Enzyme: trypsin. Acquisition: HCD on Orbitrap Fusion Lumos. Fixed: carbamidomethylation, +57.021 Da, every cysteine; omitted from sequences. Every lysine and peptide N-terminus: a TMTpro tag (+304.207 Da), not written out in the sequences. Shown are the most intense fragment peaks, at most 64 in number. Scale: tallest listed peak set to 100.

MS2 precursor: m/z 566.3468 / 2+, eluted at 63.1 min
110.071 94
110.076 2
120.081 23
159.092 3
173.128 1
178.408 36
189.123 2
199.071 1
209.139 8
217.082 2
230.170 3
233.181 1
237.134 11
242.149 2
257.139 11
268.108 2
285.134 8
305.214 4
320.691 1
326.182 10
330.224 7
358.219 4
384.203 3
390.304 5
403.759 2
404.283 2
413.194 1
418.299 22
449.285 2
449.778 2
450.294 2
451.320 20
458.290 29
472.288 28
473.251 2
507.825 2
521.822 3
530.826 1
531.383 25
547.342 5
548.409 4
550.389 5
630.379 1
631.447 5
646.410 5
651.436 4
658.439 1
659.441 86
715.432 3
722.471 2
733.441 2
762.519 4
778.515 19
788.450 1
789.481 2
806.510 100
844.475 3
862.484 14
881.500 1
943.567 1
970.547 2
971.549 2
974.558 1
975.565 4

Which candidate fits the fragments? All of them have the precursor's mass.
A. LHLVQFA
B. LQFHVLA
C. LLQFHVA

C
Matches (b and y ions) = 2 for A, 2 for B and 10 for C.

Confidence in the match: 98%
Peak identities: 110.07 H immonium, 120.08 F immonium, 189.12 y2, 209.14 internal HV-CO, 237.13 internal HV, 242.15 internal LQ, 257.14 internal FH-CO, 285.13 internal FH, 305.21 intact tag, 326.18 y3, 384.20 internal FHV, 390.30 a1, 413.19 internal QFH, 418.30 b1, 472.29 b5++, 473.25 y4, 521.82 b6++, 531.38 b2, 631.45 a3, 659.44 b3, 778.52 a4, 789.48 b4-NH3, 806.51 b4, 943.57 b5